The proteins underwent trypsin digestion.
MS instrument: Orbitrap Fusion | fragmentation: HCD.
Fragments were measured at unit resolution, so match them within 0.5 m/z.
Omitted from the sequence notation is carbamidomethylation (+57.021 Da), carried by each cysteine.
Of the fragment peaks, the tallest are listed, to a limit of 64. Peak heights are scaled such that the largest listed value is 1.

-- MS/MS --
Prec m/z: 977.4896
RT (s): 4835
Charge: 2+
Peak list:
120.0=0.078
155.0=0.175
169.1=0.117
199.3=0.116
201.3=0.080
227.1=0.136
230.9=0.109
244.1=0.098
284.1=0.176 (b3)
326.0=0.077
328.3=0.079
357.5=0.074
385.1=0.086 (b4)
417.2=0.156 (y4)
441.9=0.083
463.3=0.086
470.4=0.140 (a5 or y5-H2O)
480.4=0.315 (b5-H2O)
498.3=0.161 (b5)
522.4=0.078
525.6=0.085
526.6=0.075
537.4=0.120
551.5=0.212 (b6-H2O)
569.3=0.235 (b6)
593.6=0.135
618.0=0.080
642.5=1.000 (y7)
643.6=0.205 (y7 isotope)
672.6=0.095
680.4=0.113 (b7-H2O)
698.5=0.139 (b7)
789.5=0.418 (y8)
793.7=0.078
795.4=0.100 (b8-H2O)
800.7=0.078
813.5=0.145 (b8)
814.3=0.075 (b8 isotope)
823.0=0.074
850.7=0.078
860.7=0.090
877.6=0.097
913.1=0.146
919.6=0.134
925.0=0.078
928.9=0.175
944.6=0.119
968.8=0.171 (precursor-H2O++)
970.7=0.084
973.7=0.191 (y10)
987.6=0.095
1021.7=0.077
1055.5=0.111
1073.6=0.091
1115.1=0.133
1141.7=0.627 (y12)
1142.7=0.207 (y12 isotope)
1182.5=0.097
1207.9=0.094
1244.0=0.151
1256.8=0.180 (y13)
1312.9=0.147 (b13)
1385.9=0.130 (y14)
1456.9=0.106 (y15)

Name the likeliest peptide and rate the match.
GPETLAEDPAALFPGAGANR (99%)